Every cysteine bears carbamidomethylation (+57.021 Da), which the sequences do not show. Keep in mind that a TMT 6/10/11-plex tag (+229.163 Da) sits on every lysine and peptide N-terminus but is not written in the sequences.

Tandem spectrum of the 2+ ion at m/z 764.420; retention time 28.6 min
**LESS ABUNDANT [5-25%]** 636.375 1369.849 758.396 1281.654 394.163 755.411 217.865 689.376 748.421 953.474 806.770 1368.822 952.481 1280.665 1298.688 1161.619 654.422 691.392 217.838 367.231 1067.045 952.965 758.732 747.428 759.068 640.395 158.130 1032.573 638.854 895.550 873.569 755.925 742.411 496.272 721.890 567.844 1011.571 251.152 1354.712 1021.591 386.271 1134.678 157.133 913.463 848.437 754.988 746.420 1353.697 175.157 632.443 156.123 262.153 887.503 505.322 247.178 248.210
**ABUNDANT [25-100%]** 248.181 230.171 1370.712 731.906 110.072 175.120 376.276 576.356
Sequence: HESLTSLNLER
Match confidence: probable
Modified residues: only the fixed ones
Formula: C62[13C]4H111N18[15N]O22
Monoisotopic mass: 1526.8256 Da
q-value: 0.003
Protein match: Protein FAM162A (Fam162a, Q4QQV3)
Location: 130-140
Stretches of unproven order: S3-E10
Peak assignments:
230.171,intact tag
110.072,imm. H
175.120,y1
755.411,precursor-18(2+)
1161.619,y10
367.231,b1
1032.573,y9
496.272,b2

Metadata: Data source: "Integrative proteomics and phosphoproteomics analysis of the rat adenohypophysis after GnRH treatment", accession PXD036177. Material from Rattus norvegicus was analysed. Experimental condition: material: adenohypophysis; multiplexed conditions: negative control and GnRH (gonadorelin) treated. Digestion was done with trypsin. Instrument: Q Exactive HF, HCD.